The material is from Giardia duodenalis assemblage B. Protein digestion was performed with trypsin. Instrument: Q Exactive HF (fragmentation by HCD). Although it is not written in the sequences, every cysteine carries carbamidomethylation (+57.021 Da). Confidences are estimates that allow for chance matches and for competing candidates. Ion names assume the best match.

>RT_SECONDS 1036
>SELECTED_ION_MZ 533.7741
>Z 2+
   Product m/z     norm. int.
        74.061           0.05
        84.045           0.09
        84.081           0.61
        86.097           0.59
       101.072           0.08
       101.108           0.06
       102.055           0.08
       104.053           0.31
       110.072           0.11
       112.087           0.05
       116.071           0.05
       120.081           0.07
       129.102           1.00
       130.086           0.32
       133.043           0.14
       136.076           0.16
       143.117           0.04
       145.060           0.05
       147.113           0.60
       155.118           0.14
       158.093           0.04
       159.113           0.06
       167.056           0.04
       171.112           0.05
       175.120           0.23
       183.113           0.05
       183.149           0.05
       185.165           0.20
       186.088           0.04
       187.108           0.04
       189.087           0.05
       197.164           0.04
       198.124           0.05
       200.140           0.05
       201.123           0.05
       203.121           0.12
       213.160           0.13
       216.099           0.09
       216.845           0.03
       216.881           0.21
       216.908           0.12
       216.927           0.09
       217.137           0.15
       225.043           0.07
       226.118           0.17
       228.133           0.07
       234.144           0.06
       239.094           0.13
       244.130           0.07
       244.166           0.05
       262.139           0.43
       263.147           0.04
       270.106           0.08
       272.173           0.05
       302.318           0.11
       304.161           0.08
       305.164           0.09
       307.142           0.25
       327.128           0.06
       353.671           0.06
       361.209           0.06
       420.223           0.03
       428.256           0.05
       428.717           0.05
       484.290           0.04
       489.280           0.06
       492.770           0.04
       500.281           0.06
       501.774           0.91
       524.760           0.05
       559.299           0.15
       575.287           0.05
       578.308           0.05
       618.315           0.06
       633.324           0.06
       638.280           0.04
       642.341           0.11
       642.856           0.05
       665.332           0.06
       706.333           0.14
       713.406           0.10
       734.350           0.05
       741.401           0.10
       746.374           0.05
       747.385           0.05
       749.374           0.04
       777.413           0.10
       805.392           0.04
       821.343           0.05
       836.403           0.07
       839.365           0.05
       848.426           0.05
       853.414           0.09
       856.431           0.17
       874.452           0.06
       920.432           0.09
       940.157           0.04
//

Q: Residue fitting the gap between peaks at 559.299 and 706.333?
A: Gap 147.034: methionine (M) with oxidation, residue mass 147.035.

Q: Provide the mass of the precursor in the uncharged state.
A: Evaluating 2 × (m/z − 1.00728) gives 1065.534 Da.

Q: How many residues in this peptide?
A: The peptide is 9 residues long.

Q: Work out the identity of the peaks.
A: {"147.113": "y1 +K", "262.139": "y2 +D", "361.209": "y3 +V", "428.256": "b4", "559.299": "b5 +M", "706.333": "b6 +M(+15.99)", "353.671": "b6++", "805.392": "b7 +V", "920.432": "b8 +D", "129.102": "y1-H2O", "130.086": "y1-NH3", "244.130": "y2-H2O", "575.287": "y5-CH4SO", "642.341": "b6-CH4SO", "741.401": "b7-CH4SO", "856.431": "b8-CH4SO", "777.413": "a7", "501.774": "precursor-CH4SO++", "524.760": "precursor-H2O++", "74.061": "T immonium", "84.081": "K-NH3 immonium", "86.097": "L/I immonium", "101.108": "K immonium", "104.053": "M immonium", "112.087": "R-NH3 immonium"}

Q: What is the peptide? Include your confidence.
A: RITGMM(+15.99)VDK
Certainty: 85%
Not ruled out: RITGM(+15.99)MVDK, 10%
Same sequence; the site is what is uncertain.

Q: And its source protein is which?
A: Putative annexin repeat protein (QR46_3708, A0A132NQN7), residues 265 to 273; the same sequence is also encoded elsewhere (other genes: 1).

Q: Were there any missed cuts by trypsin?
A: Total missed: 1 (after R1).

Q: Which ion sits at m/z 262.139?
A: At m/z 262.139 the ion is y2, which denotes the last 2 residues (DK), charge 1+.

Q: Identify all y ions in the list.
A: y1, y2 and y3.